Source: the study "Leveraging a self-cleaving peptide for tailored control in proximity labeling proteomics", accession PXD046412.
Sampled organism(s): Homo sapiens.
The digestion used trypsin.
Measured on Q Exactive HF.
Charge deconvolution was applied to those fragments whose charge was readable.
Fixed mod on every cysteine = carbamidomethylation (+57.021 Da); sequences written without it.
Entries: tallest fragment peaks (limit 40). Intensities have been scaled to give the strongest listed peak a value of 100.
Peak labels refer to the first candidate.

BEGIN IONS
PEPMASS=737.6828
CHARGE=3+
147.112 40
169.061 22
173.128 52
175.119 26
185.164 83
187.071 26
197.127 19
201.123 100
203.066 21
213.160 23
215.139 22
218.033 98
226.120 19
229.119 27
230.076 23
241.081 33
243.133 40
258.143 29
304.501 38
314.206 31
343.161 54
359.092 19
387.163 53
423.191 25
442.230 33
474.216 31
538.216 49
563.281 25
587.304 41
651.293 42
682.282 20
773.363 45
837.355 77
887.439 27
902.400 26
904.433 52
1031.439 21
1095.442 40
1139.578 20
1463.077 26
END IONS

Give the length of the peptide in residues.
Residue count: 19.

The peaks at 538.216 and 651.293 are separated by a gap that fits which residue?
The interval measures 113.077 and matches leucine or isoleucine (L/I), residue mass 113.084.

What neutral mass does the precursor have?
Applying (m/z − 1.00728) × 3 yields 2210.027 Da.

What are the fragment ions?
147.11: y1 +K; 423.19: y3 +M(+15.99)E; 538.22: y4 +D; 651.29: y5 +L; 837.36: y7 +GE; 1095.44: y9 +EE; 213.16: b2 +VI; 442.23: b4 +ND; 904.43: b8; 258.14: y2-H2O; 474.22: y4-CH4SO; 587.30: y5-CH4SO; 773.36: y7-CH4SO; 902.40: y8-CH4SO; 185.16: a2; 343.16: int(IND)

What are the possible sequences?
VINDLFSDVLEEGELDM(+15.99)EK (confident, 99%)

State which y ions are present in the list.
y1, y3, y4, y5, y7 and y9.

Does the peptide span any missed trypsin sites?
Zero missed sites.